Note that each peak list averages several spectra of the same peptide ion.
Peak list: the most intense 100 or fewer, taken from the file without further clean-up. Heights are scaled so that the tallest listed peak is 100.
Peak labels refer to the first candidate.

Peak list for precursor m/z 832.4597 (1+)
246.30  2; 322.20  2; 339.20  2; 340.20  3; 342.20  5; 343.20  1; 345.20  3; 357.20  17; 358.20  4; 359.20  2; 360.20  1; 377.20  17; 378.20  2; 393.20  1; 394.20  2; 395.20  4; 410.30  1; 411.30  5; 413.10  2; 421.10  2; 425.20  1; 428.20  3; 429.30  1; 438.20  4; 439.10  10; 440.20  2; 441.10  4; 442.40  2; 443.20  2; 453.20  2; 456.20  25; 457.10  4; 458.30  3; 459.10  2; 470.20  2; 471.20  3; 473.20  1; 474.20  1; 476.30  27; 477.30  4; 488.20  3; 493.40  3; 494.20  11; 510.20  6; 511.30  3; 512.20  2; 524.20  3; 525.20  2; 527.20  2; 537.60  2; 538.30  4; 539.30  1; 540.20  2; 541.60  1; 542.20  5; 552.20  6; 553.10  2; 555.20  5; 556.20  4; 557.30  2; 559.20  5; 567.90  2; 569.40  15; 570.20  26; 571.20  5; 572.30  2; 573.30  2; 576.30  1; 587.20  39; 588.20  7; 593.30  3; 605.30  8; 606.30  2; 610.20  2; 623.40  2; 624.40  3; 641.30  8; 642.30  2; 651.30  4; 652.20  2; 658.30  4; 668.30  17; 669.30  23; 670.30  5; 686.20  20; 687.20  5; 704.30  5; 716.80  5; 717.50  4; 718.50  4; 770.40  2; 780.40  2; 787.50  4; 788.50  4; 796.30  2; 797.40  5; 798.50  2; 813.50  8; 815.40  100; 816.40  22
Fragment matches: y3 +MVK at 377.20 | y4 +V at 476.30 | y5 +E at 605.30 | b3 +NLE at 357.20 | b4 +V at 456.20 | b5 +M at 587.20 | b6 +V at 686.20 | b6-H2O at 668.30 | prec-NH3 at 815.40 | b3 iso1 at 358.20 | y3 iso1 at 378.20 | b4 iso1 at 457.10 | y4 iso1 at 477.30 | b5 iso1 at 588.20 | y5 iso1 at 606.30 | b6 iso1 at 687.20
Best candidate: NLEVMVK
Match probability: 99%
Mods: none
Molecular formula: C36H65N9O11S
Matched intensity: 47%
Order not fixed by the main ion series: N1-L2

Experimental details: Origin (species): Escherichia coli. Fragmented using CID. Expect fragment mass errors of up to 0.5 m/z.